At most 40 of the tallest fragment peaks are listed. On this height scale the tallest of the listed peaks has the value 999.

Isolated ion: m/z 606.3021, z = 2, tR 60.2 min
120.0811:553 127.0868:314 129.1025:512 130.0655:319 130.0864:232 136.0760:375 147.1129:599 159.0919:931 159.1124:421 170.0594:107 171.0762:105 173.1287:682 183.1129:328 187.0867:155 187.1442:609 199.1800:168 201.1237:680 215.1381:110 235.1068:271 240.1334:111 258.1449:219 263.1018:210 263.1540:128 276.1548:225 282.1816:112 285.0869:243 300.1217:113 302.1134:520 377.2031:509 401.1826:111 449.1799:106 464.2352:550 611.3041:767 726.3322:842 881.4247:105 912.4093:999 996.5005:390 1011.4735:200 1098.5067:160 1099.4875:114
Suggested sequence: LSVWDFSTEK - very high, 99%
Elemental formula: C56H82N12O18; Bonds covered: 9 of 9; Observed mass: 1210.590 Da; Order not fixed by the main ion series: none
Peak labels: 147.1129 -> y1; 276.1548 -> y2; 377.2031 -> y3; 464.2352 -> y4; 611.3041 -> y5; 726.3322 -> y6; 912.4093 -> y7; 1011.4735 -> y8; 1098.5067 -> y9; 201.1237 -> b2; 129.1025 -> y1-H2O; 130.0864 -> y1-NH3; 258.1449 -> y2-H2O; 183.1129 -> b2-H2O; 282.1816 -> b3-H2O; 173.1287 -> a2; 235.1068 -> int FS; 263.1018 -> int DF; 302.1134 -> int WD; 401.1826 -> int VWD; 449.1799 -> int WDF; 120.0811 -> imm. F; 159.0919 -> imm. W

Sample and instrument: Experimental condition: material: cell pellet. The digest was prepared with trypsin. The measurements were made on Q Exactive.